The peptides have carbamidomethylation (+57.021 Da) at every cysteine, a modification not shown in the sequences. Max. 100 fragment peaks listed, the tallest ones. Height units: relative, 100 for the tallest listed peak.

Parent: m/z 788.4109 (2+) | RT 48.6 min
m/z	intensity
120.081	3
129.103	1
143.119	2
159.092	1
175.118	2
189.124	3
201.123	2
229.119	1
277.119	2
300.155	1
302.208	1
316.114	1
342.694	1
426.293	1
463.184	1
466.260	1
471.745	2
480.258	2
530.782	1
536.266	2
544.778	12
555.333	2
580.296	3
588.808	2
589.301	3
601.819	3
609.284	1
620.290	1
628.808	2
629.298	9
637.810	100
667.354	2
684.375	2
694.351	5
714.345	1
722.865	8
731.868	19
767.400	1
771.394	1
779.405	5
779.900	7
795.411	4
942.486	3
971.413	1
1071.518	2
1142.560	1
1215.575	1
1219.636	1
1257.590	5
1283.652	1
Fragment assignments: 189.12 y_2, 302.21 y_3, 426.29 b_3, 555.33 b_4, 684.38 b_5, 480.26 b_8^2, 544.78 b_9^2, 580.30 b_10^2, 637.81 b_11^2, 694.35 b_12^2, 722.87 b_13^2, 667.35 b_5-17, 795.41 b_7-17, 942.49 b_8-17, 471.75 b_8-17^2, 1071.52 b_9-17, 536.27 b_9-17^2, 1142.56 b_10-17, 1257.59 b_11-17, 628.81 b_11-18^2, 629.30 b_11-17^2, 714.35 b_13-17^2, 779.41 precursor-18^2, 779.90 precursor-17^2, 201.12 int DL-28, 229.12 int DL, 277.12 int FE, 300.16 int ADL, 316.11 int EEG, 463.18 int FEAD, 120.08 F immonium
Matches:
* RRLEEGAFEADLGL (prob. 99%)
PTMs: none
Formula: C68H110N20O23
Precursor mass error: +1.3 ppm
Intensity explained: 81%
Backbone bonds with an ion: 9 of 13
Protein match: Dihydrolipoamide acetyltransferase component of pyruvate dehydrogenase complex (sucB, Q0RFF3)
Location: 488-501
Order not fixed by the main ion series: R1-L3, G6-F8

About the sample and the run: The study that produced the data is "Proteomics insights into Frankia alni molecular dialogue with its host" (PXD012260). The analysed material came from Frankia alni ACN14a. Sample conditions: strain: ACN14a. The digesting enzyme was trypsin. Instrument for these spectra: Q Exactive.